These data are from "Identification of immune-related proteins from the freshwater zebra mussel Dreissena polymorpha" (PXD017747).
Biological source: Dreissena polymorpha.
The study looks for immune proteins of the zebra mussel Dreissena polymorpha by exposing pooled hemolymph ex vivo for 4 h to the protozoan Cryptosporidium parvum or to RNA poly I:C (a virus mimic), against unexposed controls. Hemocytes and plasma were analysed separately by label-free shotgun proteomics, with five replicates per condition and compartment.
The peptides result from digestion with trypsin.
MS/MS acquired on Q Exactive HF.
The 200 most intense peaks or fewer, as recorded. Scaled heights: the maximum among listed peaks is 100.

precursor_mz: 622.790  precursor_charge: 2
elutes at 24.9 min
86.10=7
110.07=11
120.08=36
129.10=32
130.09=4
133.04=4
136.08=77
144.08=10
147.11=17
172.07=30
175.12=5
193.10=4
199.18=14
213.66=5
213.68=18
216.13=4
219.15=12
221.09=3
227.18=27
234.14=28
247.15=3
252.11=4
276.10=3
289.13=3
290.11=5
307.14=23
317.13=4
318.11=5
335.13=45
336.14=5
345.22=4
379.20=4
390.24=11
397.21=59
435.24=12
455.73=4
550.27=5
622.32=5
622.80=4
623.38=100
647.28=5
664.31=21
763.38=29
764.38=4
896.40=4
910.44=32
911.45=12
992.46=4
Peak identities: immonium F (120.08); y1-H2O (129.10); y1-NH3 (130.09); immonium C(cam) (133.04); immonium Y (136.08); a2 (144.08); y1 (147.11); b2 (172.07); int. GY-CO (193.10); int. FV-CO (219.15); int. GY (221.09); int. FV (247.15); y2-NH3 (290.11); y2 (307.14); b3-H2O (317.13); b3-NH3 (318.11); b3 (335.13); b3 iso1 (336.14); y3 (435.24); y7^2 (455.73); y4 (550.27); y5-NH3 (647.28); y5 (664.31); y6 (763.38); y6 iso1 (764.38); y7 (910.44)
Best candidate: NGYFVNDKC[Carbamidomethyl]K [0.99]
Modifications: carbamidomethylation on C9; Chemical formula: C54H81N15O17S; Theoretical neutral mass: 1243.5656 Da; Matched intensity: 56%; Backbone bonds with an ion: 8 of 9; Protein: Sushi, von Willebrand factor type A, EGF and pentraxin domain-containing protein 1 (DPMN_082738, A0A9D3Y9T2); Species: Dreissena polymorpha; Measured neutral mass: 1243.565 Da; Order not shown by the fragments: N1-G2